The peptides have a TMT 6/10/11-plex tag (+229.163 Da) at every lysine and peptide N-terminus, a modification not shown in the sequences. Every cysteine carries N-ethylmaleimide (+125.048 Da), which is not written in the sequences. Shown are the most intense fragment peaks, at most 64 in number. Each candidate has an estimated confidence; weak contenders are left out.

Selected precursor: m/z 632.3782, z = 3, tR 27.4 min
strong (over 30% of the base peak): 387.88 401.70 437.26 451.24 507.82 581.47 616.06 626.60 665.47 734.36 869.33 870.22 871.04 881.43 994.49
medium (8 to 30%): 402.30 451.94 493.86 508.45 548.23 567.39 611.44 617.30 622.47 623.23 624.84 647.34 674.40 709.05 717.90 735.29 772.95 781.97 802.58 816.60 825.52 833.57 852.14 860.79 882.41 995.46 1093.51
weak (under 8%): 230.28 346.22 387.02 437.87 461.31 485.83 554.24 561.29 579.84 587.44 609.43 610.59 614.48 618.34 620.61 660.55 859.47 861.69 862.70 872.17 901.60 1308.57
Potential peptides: {"KSQVLFSVSQSAR": "99%"}
Molecular formula: C78[13C]8H145N21[15N]2O24; Monoisotopic mass: 1894.1042 Da; Bonds covered: 12 of 12; Taxon: Mus musculus; Observed mass: 1894.113 Da
Annotation: 507.82 -> b5^2, 581.47 -> b6^2, 401.70 -> b3^2, 881.43 -> y8, 451.24 -> b4^2, 734.36 -> y7, 994.49 -> y9, 626.60 -> p-18^3, 616.06 -> b7-18^2, 665.47 -> b8-18^2, 624.84 -> b7^2, 717.90 -> b9^2, 548.23 -> y5, 674.40 -> b2 or b8^2, 882.41 -> y8 isotope, 816.60 -> b11-18^2, 1093.51 -> y10, 647.34 -> y6, 772.95 -> b10-18^2, 825.52 -> b11^2, 781.97 -> b10^2, 995.46 -> y9 isotope, 852.14 -> b12-18^2, 709.05 -> b9-18^2, 860.79 -> b12^2, 611.44 -> y11^2, 735.29 -> y7 isotope, 802.58 -> b3, 901.60 -> b4, 1308.57 -> y12, 461.31 -> y4, 587.44 -> b1

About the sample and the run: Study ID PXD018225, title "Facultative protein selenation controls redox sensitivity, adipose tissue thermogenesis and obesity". The analysed material came from Mus musculus. The proteins had been digested by trypsin. Tandem mass spectra were obtained on LTQ Orbitrap Velos by means of CID fragmentation. Expect fragment mass errors of up to 0.5 m/z.